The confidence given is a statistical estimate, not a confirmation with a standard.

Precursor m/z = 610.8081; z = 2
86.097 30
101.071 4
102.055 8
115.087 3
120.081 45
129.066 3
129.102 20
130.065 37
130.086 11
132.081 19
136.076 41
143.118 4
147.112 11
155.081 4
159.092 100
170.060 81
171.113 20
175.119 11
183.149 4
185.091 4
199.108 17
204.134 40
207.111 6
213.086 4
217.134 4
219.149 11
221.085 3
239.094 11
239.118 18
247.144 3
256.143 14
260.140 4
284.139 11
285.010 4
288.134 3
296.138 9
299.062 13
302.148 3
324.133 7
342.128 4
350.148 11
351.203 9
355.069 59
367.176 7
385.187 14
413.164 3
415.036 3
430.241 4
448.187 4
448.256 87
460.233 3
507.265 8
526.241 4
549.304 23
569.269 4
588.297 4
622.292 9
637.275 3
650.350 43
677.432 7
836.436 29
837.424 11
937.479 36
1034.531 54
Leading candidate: WPTWTTPFGK
Certainty: 99%
Mass error: -0.8 ppm
Explained intensity: 55%
Backbone bonds with an ion: 9 of 9
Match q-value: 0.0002
Residues whose order the peaks leave open: none
Peaks accounted for:
86.097 30 unknown
101.071 4 unknown
102.055 8 unknown
115.087 3 unknown
120.081 45 immonium F
129.066 3 unknown
129.102 20 y1-H2O+
130.065 37 unknown
130.086 11 y1-NH3+
132.081 19 unknown
136.076 41 unknown
143.118 4 unknown
147.112 11 y1+
155.081 4 unknown
159.092 100 immonium W
170.060 81 unknown
171.113 20 int(PT-CO)
175.119 11 unknown
183.149 4 unknown
185.091 4 unknown
199.108 17 int(PT)
204.134 40 y2+
207.111 6 unknown
213.086 4 unknown
217.134 4 unknown
219.149 11 unknown
221.085 3 unknown
239.094 11 unknown
239.118 18 unknown
247.144 3 unknown
256.143 14 a2+
260.140 4 int(TW-CO)
284.139 11 b2+
285.010 4 unknown
288.134 3 int(TW)
296.138 9 unknown
299.062 13 unknown
302.148 3 int(PFG)
324.133 7 unknown
342.128 4 unknown
350.148 11 unknown
351.203 9 y3+
355.069 59 unknown
367.176 7 b3-H2O+
385.187 14 b3+
413.164 3 unknown
415.036 3 unknown
430.241 4 unknown
448.187 4 unknown
448.256 87 y4+
460.233 3 y8-H2O++
507.265 8 unknown
526.241 4 unknown
549.304 23 y5+
569.269 4 unknown
588.297 4 unknown
622.292 9 unknown
637.275 3 unknown
650.350 43 y6+
677.432 7 unknown
836.436 29 y7+
837.424 11 unknown
937.479 36 y8+
1034.531 54 y9+

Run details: Material from Verticillium dahliae JR2 was analysed. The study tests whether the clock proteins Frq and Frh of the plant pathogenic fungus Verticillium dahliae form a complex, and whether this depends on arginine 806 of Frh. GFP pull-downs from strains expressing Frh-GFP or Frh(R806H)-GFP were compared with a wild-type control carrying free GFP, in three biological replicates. Recorded for this sample: strain: JR2; material: mycelium; medium: simulated xylem medium; time: 2 days; extract: GFP pull-down eluate. Protein digestion was performed with trypsin. MS used: Q Exactive HF. Fragment peaks have been charge-reduced to 1+ wherever their charge could be determined.